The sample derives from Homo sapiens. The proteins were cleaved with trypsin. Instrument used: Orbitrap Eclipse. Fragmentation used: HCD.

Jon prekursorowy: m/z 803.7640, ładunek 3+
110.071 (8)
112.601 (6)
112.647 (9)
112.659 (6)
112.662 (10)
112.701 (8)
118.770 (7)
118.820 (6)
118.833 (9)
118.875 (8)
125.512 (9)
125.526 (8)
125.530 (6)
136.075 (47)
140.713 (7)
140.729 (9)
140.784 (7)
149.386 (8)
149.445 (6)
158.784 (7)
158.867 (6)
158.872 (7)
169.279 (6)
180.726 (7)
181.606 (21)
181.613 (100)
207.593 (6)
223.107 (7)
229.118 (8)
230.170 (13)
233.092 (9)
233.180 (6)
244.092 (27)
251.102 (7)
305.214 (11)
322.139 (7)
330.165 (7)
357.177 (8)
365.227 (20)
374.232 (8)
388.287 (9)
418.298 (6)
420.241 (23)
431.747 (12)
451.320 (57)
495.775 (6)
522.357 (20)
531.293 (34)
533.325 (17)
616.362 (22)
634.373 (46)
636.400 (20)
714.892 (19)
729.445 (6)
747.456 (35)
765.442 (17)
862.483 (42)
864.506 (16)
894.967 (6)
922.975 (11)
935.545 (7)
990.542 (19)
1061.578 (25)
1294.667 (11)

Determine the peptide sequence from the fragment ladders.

The precursor ion at m/z 803.7640 carries charge 3+, so its neutral mass is 2408.270 Da.

y series, C-terminal end first, starting from the mass of water plus a proton (19.018):
y1 451.320: +432.302 = K(+304.21)
y2 522.357: +71.037 = A
y3 636.400: +114.043 = N
y4 765.442: +129.042 = E
y5 864.506: +99.064 = V
y6 935.545: +71.039 = A
Delta (MH+ - last y): 1473.73 = a gap, left open

From the N-terminus, the b series, with one proton (1.007) as its origin:
b1 420.241: +419.234 = D with the terminal +304.21
b2 533.325: +113.084 = L/I
b3 634.373: +101.048 = T
b4 747.456: +113.083 = L/I
b5 862.483: +115.027 = D
b6 990.542: +128.059 = Q
b7 1061.578: +71.036 = A

Across the two ladders, b 1061.578 to the complement of y 935.545: 413.16 = a gap, left open

Result: [+304.2071]-DLTLDQA(413.16 Da)AVENAK[+304.2071], incomplete where a mass is shown. L stands for leucine or isoleucine, which have the same mass.

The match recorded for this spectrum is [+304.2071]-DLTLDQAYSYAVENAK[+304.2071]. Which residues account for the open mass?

The gap of 413.16 is YSY, calculated 413.159.
The peptide's calculated mass is 2408.272 Da.

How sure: 99%
What each peak is: immonium Y 136.075 | int(YS-CO) 223.107 | int(LD) 229.118 | int(YS-H2O) 233.092 | int(DQ) 244.092 | int(YS) 251.102 | cleaved tag 305.214 | int(AYS) 322.139 | int(TLD) 330.165 | int(LDQ) 357.177 | b1 420.241 | y1 451.320 | y2 522.357 | b2 533.325 | b3-H2O 616.362 | b3 634.373 | y3 636.400 | b4-H2O 729.445 | b4 747.456 | y4 765.442 | b5 862.483 | y5 864.506 | y6 935.545 | b6 990.542 | b7 1061.578